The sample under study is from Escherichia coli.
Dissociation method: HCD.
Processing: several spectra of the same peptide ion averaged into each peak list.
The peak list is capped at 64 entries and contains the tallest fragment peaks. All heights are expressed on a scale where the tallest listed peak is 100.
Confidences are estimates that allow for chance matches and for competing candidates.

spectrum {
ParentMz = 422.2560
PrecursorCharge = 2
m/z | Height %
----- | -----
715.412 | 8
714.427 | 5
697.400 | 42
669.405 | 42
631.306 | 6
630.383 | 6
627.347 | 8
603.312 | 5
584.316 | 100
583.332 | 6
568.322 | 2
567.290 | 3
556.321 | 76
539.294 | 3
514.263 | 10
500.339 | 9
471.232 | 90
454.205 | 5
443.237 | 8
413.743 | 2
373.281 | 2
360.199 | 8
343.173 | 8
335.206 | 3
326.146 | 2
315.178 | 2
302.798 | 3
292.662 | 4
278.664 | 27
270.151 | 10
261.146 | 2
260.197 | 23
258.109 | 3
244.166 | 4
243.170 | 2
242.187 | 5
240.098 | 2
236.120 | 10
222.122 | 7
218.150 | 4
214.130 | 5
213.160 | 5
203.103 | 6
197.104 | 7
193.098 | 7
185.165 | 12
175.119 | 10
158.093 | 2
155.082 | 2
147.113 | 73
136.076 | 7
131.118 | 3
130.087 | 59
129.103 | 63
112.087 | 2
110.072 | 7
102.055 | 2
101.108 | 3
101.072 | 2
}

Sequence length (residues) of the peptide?
7 residues long.

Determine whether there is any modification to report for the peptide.
No modifications to list.

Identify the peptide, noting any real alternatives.
GREQILK (confidence 98%)

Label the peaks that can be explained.
147.113 -> y1, 260.197 -> y2, 373.281 -> y3, 630.383 -> y5, 214.130 -> b2, 343.173 -> b3, 471.232 -> b4, 236.120 -> b4(2+), 584.316 -> b5, 292.662 -> b5(2+), 697.400 -> b6, 129.103 -> y1-H2O, 130.087 -> y1-NH3, 242.187 -> y2-H2O, 243.170 -> y2-NH3, 197.104 -> b2-NH3, 326.146 -> b3-NH3, 454.205 -> b4-NH3, 567.290 -> b5-NH3, 315.178 -> a3, 443.237 -> a4, 556.321 -> a5, 669.405 -> a6, 413.743 -> parent-NH3(2+), 240.098 -> int. EQ-H2O, 258.109 -> int. EQ, 101.072 -> Imm-Q, 101.108 -> Imm-K, 102.055 -> Imm-E, 112.087 -> Imm-R-NH3